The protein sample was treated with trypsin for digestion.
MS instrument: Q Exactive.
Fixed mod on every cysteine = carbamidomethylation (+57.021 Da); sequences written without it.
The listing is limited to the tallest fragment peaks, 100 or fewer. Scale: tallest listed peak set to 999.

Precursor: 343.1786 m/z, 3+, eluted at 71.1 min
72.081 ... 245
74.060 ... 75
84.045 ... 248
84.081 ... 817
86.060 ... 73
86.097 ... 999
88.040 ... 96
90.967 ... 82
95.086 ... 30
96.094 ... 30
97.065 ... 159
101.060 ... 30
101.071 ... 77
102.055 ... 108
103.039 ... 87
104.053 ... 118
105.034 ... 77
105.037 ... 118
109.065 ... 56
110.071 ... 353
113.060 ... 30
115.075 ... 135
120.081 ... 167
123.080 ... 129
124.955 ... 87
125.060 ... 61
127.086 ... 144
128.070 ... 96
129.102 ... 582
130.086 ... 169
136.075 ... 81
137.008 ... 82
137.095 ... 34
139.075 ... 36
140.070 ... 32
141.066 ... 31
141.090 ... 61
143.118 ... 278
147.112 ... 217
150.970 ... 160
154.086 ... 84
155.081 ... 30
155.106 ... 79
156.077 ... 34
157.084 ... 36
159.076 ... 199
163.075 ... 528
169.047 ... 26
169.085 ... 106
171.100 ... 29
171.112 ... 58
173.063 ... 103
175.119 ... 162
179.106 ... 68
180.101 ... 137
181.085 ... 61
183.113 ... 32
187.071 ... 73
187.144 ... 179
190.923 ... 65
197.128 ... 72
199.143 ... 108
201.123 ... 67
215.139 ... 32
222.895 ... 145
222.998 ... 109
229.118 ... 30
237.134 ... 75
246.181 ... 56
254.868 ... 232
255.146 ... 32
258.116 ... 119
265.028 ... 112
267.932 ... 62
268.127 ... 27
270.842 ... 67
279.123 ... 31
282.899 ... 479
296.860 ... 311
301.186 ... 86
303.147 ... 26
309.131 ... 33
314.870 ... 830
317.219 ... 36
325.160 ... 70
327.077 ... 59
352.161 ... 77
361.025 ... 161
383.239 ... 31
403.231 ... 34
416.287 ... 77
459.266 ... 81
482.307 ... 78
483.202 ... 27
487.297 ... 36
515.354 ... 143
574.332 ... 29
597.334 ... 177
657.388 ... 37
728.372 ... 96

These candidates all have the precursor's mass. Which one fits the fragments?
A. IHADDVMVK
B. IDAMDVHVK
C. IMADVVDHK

B
Ion types: b and y; matched: 3 for A, 8 for B and 3 for C.

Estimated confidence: 0.99
Fragment assignments: 72.081: immonium V | 74.060: y1++ | 84.081: immonium K-NH3 | 86.097: immonium L/I | 88.040: immonium D | 104.053: immonium M | 110.071: immonium H | 129.102: y1-H2O | 130.086: y1-NH3 | 147.112: y1 | 201.123: a2 | 229.118: b2 | 246.181: y2 | 352.161: int(DVH) | 383.239: y3 | 482.307: y4 | 483.202: int(MDVH) | 597.334: y5 | 728.372: y6